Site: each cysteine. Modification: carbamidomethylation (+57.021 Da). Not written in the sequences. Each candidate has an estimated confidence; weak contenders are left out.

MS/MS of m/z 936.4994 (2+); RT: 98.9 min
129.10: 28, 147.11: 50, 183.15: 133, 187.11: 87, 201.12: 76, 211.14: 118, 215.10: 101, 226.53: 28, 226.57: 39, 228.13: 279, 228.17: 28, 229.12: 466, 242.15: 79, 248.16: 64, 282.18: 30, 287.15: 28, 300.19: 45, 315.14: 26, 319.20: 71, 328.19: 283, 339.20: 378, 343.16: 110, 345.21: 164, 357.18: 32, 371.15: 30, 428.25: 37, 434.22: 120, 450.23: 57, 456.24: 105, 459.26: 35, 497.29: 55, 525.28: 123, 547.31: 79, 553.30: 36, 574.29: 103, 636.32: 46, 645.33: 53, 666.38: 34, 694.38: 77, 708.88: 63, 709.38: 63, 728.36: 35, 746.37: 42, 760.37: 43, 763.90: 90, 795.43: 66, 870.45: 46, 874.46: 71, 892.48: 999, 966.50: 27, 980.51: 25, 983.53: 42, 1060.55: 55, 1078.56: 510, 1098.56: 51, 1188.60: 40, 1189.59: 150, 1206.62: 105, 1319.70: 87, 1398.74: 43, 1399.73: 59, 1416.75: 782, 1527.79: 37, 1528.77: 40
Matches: {"IDVQPLQWPTFLDATK": 0.99}
Modified residues: none; Formula: C88H134N20O25; Mass error: +0.7 ppm; Backbone bonds with an ion: 14 of 15; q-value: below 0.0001; From protein: ABC-type dipeptide transport system, periplasmic component (Ferpe_0761, H9UBI5)
Fragment matches:
147.11  y1
248.16  y2
319.20  y3
434.22  y4
547.31  y5
694.38  y6
795.43  y7
892.48  y8
1078.56  y9
1206.62  y10
1319.70  y11
1416.75  y12
708.88  y12²⁺
229.12  b2
328.19  b3
456.24  b4
553.30  b5
666.38  b6
980.51  b8
129.10  y1-H2O
874.46  y8-H2O
1188.60  y10-H2O
1189.59  y10-NH3
1398.74  y12-H2O
1399.73  y12-NH3
1527.79  y13-NH3
763.90  y13-H2O²⁺
1060.55  b9-NH3
201.12  a2
300.19  a3
428.25  a4
183.15  internal PL-CO
187.11  internal DV-CO
211.14  internal PL
215.10  internal DV
228.13  internal VQ
242.15  internal LQ
287.15  internal QW-CO
315.14  internal QW
339.20  internal QPL
343.16  internal DVQ
459.26  internal PTFL
525.28  internal PLQW
574.29  internal PTFLD
645.33  internal PTFLDA
709.38  y12²⁺+i

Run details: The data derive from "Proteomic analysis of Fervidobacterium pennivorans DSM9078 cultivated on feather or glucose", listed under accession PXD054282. This one is from Fervidobacterium pennivorans DSM 9078. Recorded for this sample: strain: DSM 9078; genome: CP003260. The sample was digested using trypsin. The mass spectrometer used for acquisition was Orbitrap Exploris 480.